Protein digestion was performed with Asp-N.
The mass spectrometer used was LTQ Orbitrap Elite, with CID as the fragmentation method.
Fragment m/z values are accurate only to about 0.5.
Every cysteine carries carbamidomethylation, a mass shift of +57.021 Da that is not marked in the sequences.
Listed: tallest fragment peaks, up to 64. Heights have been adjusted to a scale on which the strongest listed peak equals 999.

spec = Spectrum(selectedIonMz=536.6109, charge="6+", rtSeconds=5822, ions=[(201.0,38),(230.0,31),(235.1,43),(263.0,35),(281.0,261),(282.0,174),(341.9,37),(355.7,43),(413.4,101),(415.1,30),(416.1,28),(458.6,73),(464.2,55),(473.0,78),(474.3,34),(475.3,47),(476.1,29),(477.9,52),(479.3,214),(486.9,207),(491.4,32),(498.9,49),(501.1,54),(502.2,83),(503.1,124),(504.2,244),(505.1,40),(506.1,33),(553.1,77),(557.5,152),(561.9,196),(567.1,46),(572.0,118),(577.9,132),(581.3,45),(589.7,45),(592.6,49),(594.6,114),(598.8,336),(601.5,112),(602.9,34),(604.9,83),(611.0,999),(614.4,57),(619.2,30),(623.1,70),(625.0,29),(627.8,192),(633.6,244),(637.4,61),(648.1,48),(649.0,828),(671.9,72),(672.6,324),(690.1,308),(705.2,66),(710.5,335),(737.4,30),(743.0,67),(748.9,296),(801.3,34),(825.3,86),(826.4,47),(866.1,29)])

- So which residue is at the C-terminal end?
  That is leucine or isoleucine (L/I).

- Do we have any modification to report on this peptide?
  No, there is none to report.

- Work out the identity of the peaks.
  672.6 [y5], 866.1 [y13^2], 577.9 [y13^3], 611.0 [y14^3], 748.9 [y18^3], 581.3 [b6], 825.3 [b8], 413.4 [b8^2], 486.9 [b9^2], 601.5 [b11^2], 633.6 [b17^3], 710.5 [b7 or y17^3], 826.4 [b8 isotope]

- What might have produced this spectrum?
  DTHLGGEDFDNALVEHFIQEFKRKQKI
Probability: 0.99